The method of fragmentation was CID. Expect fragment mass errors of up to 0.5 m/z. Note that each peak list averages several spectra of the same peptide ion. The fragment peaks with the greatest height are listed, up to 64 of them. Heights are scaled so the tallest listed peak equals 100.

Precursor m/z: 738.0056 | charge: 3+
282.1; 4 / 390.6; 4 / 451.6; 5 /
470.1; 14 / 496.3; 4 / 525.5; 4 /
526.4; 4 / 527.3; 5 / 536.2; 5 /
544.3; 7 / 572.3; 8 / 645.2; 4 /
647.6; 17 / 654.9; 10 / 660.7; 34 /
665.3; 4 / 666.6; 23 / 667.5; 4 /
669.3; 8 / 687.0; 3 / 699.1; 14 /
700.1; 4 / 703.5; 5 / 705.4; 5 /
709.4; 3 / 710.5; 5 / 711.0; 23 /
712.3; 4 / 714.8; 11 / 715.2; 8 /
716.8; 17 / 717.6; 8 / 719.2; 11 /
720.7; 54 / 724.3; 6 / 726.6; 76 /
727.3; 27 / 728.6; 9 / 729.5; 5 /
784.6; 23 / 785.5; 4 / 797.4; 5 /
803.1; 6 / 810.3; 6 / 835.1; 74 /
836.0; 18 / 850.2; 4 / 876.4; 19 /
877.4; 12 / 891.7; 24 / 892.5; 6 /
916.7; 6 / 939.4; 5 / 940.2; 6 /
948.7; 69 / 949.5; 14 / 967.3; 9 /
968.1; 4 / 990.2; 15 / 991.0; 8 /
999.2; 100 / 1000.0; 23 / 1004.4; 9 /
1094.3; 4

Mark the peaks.
572.3 y4
669.3 y5 +P
797.4 y6 +Q
647.6 y10++
727.3 y11++ +C[Carbamidomethyl]
784.6 y12++ +N
835.1 y13++ +T
891.7 y14++ +L
948.7 y15++ +N
999.2 y16++ +T
666.6 y16+++
544.3 b5
645.2 b6 +T
990.2 y16-H2O++
527.3 b5-NH3

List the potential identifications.
1) SQTNLTNC[Carbamidomethyl]PFHDQPHLM[Oxidation]R	high

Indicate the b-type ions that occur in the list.
b5 and b6.

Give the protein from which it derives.
Cystatin-C (Cst3, P14841), residues 96 to 113.

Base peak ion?
m/z 999.2: y16++, the last 16 residues (TNLTNCPFHDQPHLMR), charge 2+.